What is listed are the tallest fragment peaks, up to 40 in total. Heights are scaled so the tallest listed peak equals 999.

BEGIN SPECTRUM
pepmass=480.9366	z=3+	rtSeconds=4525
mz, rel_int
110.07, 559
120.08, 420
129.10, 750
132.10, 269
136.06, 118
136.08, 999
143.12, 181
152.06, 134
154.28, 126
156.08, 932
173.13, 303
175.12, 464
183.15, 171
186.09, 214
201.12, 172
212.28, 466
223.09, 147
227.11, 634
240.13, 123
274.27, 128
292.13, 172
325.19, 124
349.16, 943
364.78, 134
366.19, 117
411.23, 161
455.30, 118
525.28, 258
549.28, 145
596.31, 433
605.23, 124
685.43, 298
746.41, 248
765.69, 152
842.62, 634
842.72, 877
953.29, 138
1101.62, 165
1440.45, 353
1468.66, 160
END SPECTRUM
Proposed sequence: YQKVVAGVANALAH, 0.99
Mods: none | Elemental formula: C65H105N19O18 | Calculated mass: 1439.7885 Da | Precursor error: -0.4 ppm | Intensity explained: 35% | Bond coverage: 7 of 13 | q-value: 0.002 | Precursor neutral mass: 1439.788 Da | Order taken from the database: Y1-Q2, K3-G7, A11-L12
Peak annotations: 110.07 = Imm-H, 136.08 = Imm-Y, 156.08 = y1, 227.11 = y2, 292.13 = b2, 411.23 = y4, 455.30 = int. QKVV, 525.28 = y5, 596.31 = y6, 746.41 = b7

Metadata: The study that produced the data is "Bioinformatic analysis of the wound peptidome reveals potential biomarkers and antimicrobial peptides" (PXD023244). Sample species: Homo sapiens. The peptides were analyzed without enzymatic digestion.